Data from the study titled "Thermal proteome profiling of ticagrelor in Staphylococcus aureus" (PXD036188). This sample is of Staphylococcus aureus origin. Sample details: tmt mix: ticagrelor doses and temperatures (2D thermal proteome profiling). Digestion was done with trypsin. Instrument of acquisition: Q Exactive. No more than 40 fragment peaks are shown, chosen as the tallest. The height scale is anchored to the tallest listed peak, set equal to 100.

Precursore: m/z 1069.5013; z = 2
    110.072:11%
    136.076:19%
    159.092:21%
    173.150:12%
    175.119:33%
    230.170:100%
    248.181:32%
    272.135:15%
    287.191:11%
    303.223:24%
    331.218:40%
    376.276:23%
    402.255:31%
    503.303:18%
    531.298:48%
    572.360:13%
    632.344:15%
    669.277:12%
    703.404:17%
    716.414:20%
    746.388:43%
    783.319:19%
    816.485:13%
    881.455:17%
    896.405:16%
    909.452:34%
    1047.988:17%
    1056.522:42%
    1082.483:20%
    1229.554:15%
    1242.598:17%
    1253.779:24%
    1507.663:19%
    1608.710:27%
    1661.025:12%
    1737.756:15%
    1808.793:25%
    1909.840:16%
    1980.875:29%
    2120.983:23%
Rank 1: [TMT6plex]-TAETNYFWLNC[Carbamidomethyl]GYNR
Reliability: 0.99
Elemental formula: C93[13C]4H137N24[15N]O28S; Precursor mass error: -0.5 ppm; Intensity explained: 62%; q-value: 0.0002
Peak annotations:
136.076 Imm-Y
159.092 Imm-W
175.119 y1+
230.170 intact tag
272.135 y2-NH3+
303.223 a1+
331.218 b1+
402.255 b2+
503.303 a3+
531.298 b3+
632.344 b4+
669.277 y5+
746.388 b5+
783.319 y6+
881.455 a6+
896.405 y7+
909.452 b6+
1056.522 b7+
1082.483 y8+
1229.554 y9+
1242.598 b8+